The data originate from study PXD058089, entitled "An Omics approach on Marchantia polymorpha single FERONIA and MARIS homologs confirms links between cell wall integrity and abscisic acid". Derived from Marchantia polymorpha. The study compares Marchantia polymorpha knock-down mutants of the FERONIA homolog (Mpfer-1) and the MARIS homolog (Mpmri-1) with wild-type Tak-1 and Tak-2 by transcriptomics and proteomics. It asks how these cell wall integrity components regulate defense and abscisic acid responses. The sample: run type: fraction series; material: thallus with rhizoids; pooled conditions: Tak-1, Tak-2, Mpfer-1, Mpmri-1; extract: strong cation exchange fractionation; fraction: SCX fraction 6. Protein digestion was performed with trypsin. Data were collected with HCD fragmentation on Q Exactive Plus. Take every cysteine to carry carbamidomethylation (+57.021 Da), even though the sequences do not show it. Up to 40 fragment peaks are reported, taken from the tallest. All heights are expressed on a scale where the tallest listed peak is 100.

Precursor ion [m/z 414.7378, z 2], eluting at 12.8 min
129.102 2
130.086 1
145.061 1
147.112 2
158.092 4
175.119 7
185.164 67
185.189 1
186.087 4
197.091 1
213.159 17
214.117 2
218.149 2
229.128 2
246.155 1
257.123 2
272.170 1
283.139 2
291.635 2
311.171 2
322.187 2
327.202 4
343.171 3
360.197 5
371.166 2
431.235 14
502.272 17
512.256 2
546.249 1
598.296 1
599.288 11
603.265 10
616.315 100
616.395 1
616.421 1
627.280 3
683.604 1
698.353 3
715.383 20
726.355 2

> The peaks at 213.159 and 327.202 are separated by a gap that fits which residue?
A difference of 114.043 is observed; it matches asparagine (N), residue mass 114.043.

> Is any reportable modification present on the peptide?
No, none.

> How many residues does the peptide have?
Residue count: 8.

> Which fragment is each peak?
- 175.119: y1 +R
- 246.155: y2 +A
- 360.197: y3 +N
- 431.235: y4 +A
- 502.272: y5 +A
- 616.315: y6 +N
- 715.383: y7 +V
- 213.159: b2 +IV
- 327.202: b3 +N
- 158.092: y1-17
- 229.128: y2-17
- 343.171: y3-17
- 599.288: y6-17
- 698.353: y7-17
- 185.164: a2
- 186.087: internal NA
- 214.117: internal VN
- 257.123: internal NAA
- 371.166: internal NAAN

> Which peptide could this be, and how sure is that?
  IVNAANAR, probability 99%